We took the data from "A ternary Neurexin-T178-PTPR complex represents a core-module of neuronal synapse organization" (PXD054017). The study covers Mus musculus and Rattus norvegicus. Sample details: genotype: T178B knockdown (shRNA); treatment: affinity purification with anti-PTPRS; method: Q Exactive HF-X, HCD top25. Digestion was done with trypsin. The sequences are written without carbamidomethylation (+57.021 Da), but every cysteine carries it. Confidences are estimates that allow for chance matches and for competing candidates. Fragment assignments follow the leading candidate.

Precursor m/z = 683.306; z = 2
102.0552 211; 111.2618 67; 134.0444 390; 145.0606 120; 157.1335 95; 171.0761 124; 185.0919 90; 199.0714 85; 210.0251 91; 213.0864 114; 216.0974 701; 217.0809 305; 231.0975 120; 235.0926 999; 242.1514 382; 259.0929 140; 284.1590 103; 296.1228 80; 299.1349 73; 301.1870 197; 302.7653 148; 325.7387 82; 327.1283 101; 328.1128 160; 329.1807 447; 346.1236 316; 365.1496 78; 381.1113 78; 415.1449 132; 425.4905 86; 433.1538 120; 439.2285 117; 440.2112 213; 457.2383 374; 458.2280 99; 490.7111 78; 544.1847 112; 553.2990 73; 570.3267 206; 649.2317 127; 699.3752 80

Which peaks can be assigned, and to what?
y1 at 134.0444, y2 at 235.0926, b2 at 145.0606, b3 at 216.0974, b4 at 329.1807, b5 at 457.2383, b6 at 570.3267, b7 at 699.3752, y2-H2O at 217.0809, y3-H2O at 346.1236, y6-H2O at 649.2317, b5-H2O at 439.2285, b5-NH3 at 440.2112, b6-NH3 at 553.2990, a4 at 301.1870, int ET-H2O at 213.0864, int ET at 231.0975, int LQ at 242.1514, int EE at 259.0929, int ESSE at 433.1538, E immonium at 102.0552

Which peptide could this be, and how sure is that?
SGALQIESSEETD (confidence 99%)